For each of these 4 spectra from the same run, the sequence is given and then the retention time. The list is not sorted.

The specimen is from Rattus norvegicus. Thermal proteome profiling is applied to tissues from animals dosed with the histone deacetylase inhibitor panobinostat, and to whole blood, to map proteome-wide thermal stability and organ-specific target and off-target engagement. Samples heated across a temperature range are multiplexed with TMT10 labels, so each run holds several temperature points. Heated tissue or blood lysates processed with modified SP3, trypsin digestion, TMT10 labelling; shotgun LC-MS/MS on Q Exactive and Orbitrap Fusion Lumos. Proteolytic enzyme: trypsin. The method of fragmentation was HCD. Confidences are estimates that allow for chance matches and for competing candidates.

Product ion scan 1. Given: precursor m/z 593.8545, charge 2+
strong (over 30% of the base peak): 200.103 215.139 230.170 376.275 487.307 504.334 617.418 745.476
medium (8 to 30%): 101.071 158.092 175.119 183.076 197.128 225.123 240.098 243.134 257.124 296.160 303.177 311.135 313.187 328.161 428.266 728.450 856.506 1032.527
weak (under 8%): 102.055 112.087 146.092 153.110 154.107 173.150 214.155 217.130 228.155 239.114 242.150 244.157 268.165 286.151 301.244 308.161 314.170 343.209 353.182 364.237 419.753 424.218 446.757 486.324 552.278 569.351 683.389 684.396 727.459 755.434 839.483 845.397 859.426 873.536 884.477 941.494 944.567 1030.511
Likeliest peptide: ELAQQIQK[TMT6plex] (confidence 99%)
Marked peaks: Imm-Q at 101.071 | a1 at 102.055 | AQ internal at 200.103 | QI-CO internal at 214.155 | a2 at 215.139 | b2-H2O at 225.123 | intact tag at 230.170 | QI internal at 242.150 | b2 at 243.134 | QQ internal at 257.124 | b3-H2O at 296.160 | LAQ internal at 313.187 | b3 at 314.170 | AQQ internal at 328.161 | y1 at 376.275 | b4-H2O at 424.218 | y2-H2O at 486.324 | y2-NH3 at 487.307 | y2 at 504.334 | b5-H2O at 552.278 | y3 at 617.418 | y4-NH3 at 728.450 | y4 at 745.476 | y5-NH3 at 856.506 | y5 at 873.536 | y6 at 944.567
Recorded at 27.9 min

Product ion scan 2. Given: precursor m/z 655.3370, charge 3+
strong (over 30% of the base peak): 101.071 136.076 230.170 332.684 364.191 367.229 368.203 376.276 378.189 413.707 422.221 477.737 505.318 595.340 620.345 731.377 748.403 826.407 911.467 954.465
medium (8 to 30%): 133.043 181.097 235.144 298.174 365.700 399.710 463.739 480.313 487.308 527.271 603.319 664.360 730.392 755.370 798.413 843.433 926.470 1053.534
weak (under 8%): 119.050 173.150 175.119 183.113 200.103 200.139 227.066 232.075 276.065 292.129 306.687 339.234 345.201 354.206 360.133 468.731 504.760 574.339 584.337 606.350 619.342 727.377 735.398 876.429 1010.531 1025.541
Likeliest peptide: [TMT6plex]-HIDC[Carbamidomethyl]AQVYQN[Deamidated]EK[TMT6plex] (confidence 99%)
Marked peaks: Imm-Q at 101.071 | Imm-C(cam) at 133.043 | Imm-Y at 136.076 | AQ internal at 200.103 | intact tag at 230.170 | C[Carbamidomethyl]A internal at 232.075 | DC[Carbamidomethyl] internal at 276.065 | YQ internal at 292.129 | b3^2+ at 298.174 | a1 at 339.234 | C[Carbamidomethyl]AQ internal at 360.133 | y4-H2O^2+ at 365.700 | b1 at 367.229 | y1 at 376.276 | b4^2+ at 378.189 | b5^2+ at 413.707 | b6-H2O^2+ at 468.731 | b6^2+ at 477.737 | b2 at 480.313 | y2-H2O at 487.308 | y2 at 505.318 | b7^2+ at 527.271 | b3 at 595.340 | y3-NH3 at 603.319 | y3 at 620.345 | a4 at 727.377 | y4-H2O at 730.392 | y4-NH3 at 731.377 | y4 at 748.403 | b4 at 755.370 | a5 at 798.413 | b5 at 826.407 | y5 at 911.467 | a6 at 926.470 | b6 at 954.465 | y6 at 1010.531 | a7 at 1025.541 | b7 at 1053.534
Recorded at 29.4 min

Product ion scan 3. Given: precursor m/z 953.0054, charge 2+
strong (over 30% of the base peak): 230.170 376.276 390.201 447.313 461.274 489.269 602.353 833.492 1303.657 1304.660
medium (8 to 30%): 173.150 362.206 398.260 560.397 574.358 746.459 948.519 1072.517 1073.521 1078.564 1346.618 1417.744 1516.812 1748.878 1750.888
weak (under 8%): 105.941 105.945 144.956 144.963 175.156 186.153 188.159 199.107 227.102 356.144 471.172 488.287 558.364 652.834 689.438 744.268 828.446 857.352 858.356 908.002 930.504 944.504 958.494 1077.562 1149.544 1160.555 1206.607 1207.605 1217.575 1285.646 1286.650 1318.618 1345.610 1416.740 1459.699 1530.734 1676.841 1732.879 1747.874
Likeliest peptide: [TMT6plex]-C[Carbamidomethyl]VLPEEDSGELAK[TMT6plex] (confidence 99%)
Marked peaks: PE-CO internal at 199.107 | PE internal at 227.102 | intact tag at 230.170 | PEE internal at 356.144 | a1 at 362.206 | y1 at 376.276 | b1 at 390.201 | y2 at 447.313 | a2 at 461.274 | PEED internal at 471.172 | b2 at 489.269 | y3 at 560.397 | a3 at 574.358 | b3 at 602.353 | y4 at 689.438 | y5 at 746.459 | b5 at 828.446 | y6 at 833.492 | y7-H2O at 930.504 | y7 at 948.519 | b7 at 1072.517 | y8 at 1077.562 | y9 at 1206.607 | y9 13C at 1207.605 | y10-H2O at 1285.646 | y10 at 1303.657 | b10 at 1345.610 | y11 at 1416.740
Recorded at 43.3 min

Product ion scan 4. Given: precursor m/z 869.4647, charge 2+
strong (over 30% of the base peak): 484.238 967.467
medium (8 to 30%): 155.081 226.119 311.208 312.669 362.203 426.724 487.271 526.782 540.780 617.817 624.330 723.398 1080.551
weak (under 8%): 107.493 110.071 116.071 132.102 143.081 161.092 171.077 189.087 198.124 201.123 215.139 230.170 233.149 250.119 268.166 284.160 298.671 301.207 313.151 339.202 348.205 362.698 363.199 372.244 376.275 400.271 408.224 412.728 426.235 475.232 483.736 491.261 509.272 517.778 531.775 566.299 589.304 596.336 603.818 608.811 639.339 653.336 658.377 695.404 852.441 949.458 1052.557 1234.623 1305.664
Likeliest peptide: [TMT6plex]-AADHVEDLPGALSTL (confidence 99%)
Marked peaks: Imm-H at 110.071 | y1 at 132.102 | PG internal at 155.081 | ST-CO internal at 161.092 | ST-H2O internal at 171.077 | ST internal at 189.087 | LS internal at 201.123 | y2-H2O at 215.139 | PGA internal at 226.119 | intact tag at 230.170 | y2 at 233.149 | LPG internal at 268.166 | b1 at 301.207 | LPGA internal at 339.202 | b2 at 372.244 | PGALS internal at 426.235 | b7-H2O^2+ at 475.232 | b7^2+ at 484.238 | b3 at 487.271 | b8-H2O^2+ at 531.775 | b8^2+ at 540.780 | b9^2+ at 589.304 | a4 at 596.336 | b10-H2O^2+ at 608.811 | b10^2+ at 617.817 | b4 at 624.330 | b11^2+ at 653.336 | y7 at 658.377 | a5 at 695.404 | b5 at 723.398 | b6 at 852.441 | b7-H2O at 949.458 | b7 at 967.467 | a8 at 1052.557 | b8 at 1080.551 | b10 at 1234.623 | b11 at 1305.664
Recorded at 55.3 min